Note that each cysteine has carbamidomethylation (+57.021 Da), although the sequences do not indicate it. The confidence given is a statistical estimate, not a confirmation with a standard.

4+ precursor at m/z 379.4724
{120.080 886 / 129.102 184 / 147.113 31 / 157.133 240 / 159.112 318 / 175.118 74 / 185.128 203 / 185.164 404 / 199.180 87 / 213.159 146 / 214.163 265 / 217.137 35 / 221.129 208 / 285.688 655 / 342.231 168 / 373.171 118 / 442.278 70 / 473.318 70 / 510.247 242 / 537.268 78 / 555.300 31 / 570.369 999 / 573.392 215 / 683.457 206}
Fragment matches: 120.080: immonium F, 129.102: y1-H2O, 147.113: y1, 157.133: int. AI-CO, 185.128: int. AI, 285.688: y5^2, 342.231: y6^2, 373.171: b3, 473.318: y4, 570.369: y5, 683.457: y6
Top hit: DKEFQAILPLRGK (confidence 0.90)
Mods: none; Monoisotopic mass: 1513.8617 Da; Precursor mass error: -0.8 ppm; Matched intensity: 63%; Bonds covered: 5 of 12; From protein: DNA topoisomerase 4 subunit B (parE, Q88DB2); Position in protein: 435-447; Protein's organism: Pseudomonas putida; Neutral mass: 1513.860 Da; Stretches of unproven order: D1-E3, F4-I7, L10-G12

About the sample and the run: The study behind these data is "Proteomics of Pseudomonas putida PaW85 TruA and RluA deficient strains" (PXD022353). The origin of the sample is Pseudomonas putida KT2440. The sample: strain: PaW85 (KT2440 isogenic); material: whole cells; genotype: truA deletion; medium: M9 glucose + casamino acids; time: mid-log phase. Enzymatic digestion was performed using trypsin. Note that the instrument was LTQ Orbitrap XL.